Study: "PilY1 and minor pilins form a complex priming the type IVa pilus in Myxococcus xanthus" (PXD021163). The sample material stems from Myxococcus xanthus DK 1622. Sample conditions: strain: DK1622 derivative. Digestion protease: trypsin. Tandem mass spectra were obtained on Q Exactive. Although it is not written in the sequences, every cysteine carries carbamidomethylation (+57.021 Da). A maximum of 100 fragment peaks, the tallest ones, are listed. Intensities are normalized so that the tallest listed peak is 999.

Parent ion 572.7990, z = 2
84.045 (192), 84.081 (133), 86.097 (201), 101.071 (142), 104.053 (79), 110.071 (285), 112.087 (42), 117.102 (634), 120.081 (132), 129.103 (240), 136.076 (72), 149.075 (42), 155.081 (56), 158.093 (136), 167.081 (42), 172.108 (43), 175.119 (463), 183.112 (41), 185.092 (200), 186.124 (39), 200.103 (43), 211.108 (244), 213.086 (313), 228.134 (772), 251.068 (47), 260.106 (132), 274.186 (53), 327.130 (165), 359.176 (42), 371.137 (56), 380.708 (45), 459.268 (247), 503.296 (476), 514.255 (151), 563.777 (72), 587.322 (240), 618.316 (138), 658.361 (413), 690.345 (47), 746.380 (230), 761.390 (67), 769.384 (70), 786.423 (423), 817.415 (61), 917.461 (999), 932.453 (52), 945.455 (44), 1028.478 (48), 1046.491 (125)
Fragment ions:
175.119	y1 +R
274.186	y2 +V
459.268	y4 +GQ
587.322	y5 +Q
658.361	y6 +A
786.423	y7 +Q
917.461	y8 +M
228.134	b2 +VQ
359.176	b3 +M
158.093	y1-NH3
211.108	b2-NH3
172.108	int. QA-CO
200.103	int. QA
260.106	int. QM
84.045	imm. Q-NH3
101.071	imm. Q
104.053	imm. M
112.087	imm. R-NH3
Suggested sequence: VQMQAQGQVR 99%
Modifications: none
Formula: C46H81N17O15S
Theoretical neutral mass: 1143.5819 Da
Error: +1.4 ppm
Intensity explained: 52%
Order taken from the database: V1-Q2, G7-Q8